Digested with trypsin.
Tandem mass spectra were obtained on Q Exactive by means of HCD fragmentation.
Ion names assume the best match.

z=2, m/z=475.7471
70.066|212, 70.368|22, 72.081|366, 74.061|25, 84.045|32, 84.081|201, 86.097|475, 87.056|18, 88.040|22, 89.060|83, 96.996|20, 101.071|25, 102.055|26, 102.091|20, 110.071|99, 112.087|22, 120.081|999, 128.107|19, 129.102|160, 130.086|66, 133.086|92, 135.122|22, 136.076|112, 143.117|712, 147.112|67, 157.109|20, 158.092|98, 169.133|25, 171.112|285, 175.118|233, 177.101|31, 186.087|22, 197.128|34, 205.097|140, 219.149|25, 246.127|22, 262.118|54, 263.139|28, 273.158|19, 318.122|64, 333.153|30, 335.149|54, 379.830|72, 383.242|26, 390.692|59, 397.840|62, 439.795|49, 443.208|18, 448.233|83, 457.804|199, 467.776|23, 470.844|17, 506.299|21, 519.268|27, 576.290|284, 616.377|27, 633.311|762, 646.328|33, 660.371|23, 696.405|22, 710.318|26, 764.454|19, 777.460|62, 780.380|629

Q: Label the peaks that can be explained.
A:
72.081: Imm-V
86.097: Imm-L/I
112.087: Imm-R-NH3
120.081: Imm-F
143.117: a2
157.109: y1-H2O
158.092: y1-NH3
171.112: b2
175.118: y1
177.101: internal FG-CO
186.087: internal GGA
205.097: internal FG
262.118: internal FGG
318.122: y2-NH3
333.153: internal FGGA
335.149: y2
390.692: y7^2
448.233: y3
519.268: y4
576.290: y5
633.311: y6
780.380: y7

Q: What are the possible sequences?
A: {"AVFGGAIC(cam)R": "99%"}

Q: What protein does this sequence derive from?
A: Inositol polyphosphate-4-phosphatase type I A (Inpp4a, Q9EPW0), residues 223 to 231.

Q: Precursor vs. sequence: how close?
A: theoretical_mz=475.7475; error=-0.8 ppm.

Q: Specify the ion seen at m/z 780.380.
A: The identity of the m/z 780.380 peak is y7: the last 7 residues (FGGAICR), charge 1+.

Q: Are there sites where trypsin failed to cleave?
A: No.